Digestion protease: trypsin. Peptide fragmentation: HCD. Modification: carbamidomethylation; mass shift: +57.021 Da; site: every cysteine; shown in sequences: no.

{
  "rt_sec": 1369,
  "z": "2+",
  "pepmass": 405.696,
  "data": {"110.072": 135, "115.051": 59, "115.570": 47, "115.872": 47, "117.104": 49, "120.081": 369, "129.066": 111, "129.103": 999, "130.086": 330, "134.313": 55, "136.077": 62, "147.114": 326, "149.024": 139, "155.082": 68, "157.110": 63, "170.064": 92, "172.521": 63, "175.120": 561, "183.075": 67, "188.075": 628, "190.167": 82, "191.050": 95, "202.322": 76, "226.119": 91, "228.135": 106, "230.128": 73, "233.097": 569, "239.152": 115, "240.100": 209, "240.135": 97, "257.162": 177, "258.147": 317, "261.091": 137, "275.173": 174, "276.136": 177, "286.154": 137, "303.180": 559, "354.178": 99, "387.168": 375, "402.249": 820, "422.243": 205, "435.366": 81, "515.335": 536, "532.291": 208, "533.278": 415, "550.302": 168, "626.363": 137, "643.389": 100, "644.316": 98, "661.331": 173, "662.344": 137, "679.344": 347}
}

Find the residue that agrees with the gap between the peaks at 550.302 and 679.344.
The two peaks differ by 129.042; this matches glutamate (E), residue mass 129.043.

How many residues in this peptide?
It has 6 residues.

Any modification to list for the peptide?
Nope.

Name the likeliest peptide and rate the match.
MEQFQK
Assignment confidence: 0.99

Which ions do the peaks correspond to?
120.081 imm F
129.103 y(1)-H2O
130.086 y(1)-NH3
147.114 y(1)
233.097 a(2)
257.162 y(2)-H2O
258.147 y(2)-NH3
261.091 b(2)
275.173 y(2)
422.243 y(3)
532.291 y(4)-H2O
533.278 y(4)-NH3
550.302 y(4)
661.331 y(5)-H2O
679.344 y(5)

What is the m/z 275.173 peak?
That's y(2) at m/z 275.173, in other words the last 2 residues (QK), charge 1+.